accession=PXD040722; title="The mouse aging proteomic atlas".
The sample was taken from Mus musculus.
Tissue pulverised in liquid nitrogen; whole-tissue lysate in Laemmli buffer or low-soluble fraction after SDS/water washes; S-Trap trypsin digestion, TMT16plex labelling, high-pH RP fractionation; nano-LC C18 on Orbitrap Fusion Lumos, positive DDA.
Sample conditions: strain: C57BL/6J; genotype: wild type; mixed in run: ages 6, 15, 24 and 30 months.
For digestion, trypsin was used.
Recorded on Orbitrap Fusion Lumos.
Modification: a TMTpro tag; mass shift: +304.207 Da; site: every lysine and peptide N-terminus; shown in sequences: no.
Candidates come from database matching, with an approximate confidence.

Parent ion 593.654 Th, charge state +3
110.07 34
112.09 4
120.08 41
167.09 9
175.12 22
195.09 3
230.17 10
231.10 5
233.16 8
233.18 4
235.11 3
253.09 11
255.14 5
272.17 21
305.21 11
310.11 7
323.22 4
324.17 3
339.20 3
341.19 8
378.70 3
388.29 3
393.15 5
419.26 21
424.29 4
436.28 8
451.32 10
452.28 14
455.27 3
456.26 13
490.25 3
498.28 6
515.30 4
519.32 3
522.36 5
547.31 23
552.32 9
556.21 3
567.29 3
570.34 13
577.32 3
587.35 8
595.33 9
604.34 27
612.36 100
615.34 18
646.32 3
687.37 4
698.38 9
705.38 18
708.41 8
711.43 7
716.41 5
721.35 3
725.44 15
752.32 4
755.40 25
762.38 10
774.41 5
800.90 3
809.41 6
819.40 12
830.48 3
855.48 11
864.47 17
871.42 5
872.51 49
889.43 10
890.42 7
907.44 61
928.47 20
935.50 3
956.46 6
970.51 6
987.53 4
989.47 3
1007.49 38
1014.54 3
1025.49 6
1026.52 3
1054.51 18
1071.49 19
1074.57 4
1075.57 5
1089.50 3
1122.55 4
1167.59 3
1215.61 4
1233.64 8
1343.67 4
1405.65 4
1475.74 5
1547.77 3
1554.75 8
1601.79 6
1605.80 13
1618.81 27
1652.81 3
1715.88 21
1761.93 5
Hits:
1) NQGTSDFLPSRPR (prob. 99%)
Molecular formula: C70[13C]7H124N22[15N]2O24
Monoisotopic mass: 1777.9396 Da
Matched intensity: 50%
Neutral mass: 1777.940 Da
Identified fragments: [(112.09, "Imm-R-NH3"), (120.08, "Imm-F"), (175.12, "y_1"), (255.14, "y_2-NH3"), (272.17, "y_2"), (305.21, "cleaved tag"), (341.19, "internal PSR"), (419.26, "b_1"), (498.28, "y_4-NH3"), (515.30, "y_4"), (519.32, "a_2"), (547.31, "b_2"), (595.33, "y_5-NH3"), (604.34, "b_3"), (612.36, "y_5"), (687.37, "b_4-H2O"), (705.38, "b_4"), (708.41, "y_6-NH3"), (725.44, "y_6"), (774.41, "b_5-H2O"), (855.48, "y_7-NH3"), (872.51, "y_7"), (889.43, "b_6-H2O"), (890.42, "b_6-NH3"), (907.44, "b_6"), (970.51, "y_8-NH3"), (987.53, "y_8"), (1026.52, "a_7"), (1054.51, "b_7"), (1074.57, "y_9"), (1075.57, "y_9 13C"), (1167.59, "b_8"), (1215.61, "y_11-NH3"), (1343.67, "y_12-NH3")]